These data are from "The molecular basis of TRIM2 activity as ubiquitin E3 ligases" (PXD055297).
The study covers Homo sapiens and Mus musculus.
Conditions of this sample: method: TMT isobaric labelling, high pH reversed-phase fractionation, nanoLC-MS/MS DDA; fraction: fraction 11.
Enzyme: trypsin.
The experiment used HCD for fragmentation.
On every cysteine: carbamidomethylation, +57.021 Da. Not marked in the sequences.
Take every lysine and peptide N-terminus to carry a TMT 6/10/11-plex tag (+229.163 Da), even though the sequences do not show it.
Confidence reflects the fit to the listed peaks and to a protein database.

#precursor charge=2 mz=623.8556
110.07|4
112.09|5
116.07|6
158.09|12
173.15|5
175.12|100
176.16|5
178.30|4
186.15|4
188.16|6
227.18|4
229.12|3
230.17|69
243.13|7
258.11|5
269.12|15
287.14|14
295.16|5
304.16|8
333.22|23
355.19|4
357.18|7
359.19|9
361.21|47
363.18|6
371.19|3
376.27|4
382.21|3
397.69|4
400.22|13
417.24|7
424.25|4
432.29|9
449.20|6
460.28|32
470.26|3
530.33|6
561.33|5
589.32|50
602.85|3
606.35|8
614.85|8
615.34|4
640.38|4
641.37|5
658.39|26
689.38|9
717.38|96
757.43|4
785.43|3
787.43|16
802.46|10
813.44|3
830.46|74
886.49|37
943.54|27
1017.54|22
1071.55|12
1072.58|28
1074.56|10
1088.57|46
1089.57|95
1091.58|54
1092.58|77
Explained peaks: {"y1": 175.12, "y2": 304.16, "y3": 417.24, "y4": 530.33, "y5": 658.39, "y6": 787.43, "y7": 886.49, "b1": 361.21, "b2": 460.28, "b3": 589.32, "b4": 717.38, "b5": 830.46, "b6": 943.54, "y1-NH3": 158.09, "y2-NH3": 287.14, "y3-NH3": 400.22, "y5-H2O": 640.38, "a1": 333.22, "a2": 432.29, "a3": 561.33, "a4": 689.38, "a5": 802.46, "precursor-H2O²⁺": 614.85, "precursor-NH3²⁺": 615.34, "internal LL": 227.18, "internal VE": 229.12, "internal LE": 243.13, "internal EQ": 258.11, "internal VEQ": 357.18, "internal EQL": 371.19, "internal VEQL": 470.26, "immonium R-NH3": 112.09, "intact tag": 230.17}
Proposed sequence: MVEQLLER
Conf.: very high
Monoisotopic mass: 1245.6954 Da; Mass error: +1.0 ppm; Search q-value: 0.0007; Protein's organism: Mus musculus; Measured neutral mass: 1245.697 Da